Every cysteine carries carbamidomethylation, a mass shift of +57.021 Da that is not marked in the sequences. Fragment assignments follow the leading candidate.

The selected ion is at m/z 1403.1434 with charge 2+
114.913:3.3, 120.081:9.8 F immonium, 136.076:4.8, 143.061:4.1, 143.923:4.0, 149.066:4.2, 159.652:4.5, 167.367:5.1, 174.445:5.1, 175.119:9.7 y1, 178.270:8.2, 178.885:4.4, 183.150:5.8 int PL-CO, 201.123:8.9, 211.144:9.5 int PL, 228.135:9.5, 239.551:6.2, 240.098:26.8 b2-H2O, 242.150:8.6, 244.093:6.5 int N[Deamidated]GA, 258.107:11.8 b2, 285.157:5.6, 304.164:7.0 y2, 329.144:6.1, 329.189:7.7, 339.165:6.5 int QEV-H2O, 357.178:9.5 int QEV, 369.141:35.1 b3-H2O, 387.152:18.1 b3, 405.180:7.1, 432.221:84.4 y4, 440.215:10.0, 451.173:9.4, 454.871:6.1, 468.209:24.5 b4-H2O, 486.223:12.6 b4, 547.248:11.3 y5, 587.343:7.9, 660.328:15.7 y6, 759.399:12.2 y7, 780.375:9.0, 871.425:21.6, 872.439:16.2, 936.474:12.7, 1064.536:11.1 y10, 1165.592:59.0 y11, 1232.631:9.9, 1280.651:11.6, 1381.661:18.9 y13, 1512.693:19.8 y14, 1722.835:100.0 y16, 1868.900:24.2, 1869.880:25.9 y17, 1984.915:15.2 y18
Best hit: EQEVFMGDFPLMTDTGTFVIN[Deamidated]GAER
Certainty: 99%
Not ruled out: none in contention
Mods: deamidation on N21
Share of listed intensity explained: 70%
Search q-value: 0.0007
From protein: DNA-directed RNA polymerase subunit beta (rpoB, Q932F8)
Residues: 108-132
Neutral mass: 2804.272 Da
Residues the ladder does not order: E1-Q2, F5-G7, P10-L11, T13-D14, G16-F18, G22-A23

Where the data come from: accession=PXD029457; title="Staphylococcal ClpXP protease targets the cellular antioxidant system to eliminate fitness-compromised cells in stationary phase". Organism of origin: Staphylococcus aureus. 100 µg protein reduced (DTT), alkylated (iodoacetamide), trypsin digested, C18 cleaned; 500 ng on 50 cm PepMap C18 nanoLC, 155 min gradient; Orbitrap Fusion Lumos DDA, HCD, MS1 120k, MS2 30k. Digested with trypsin. Instrument | Orbitrap Fusion Lumos.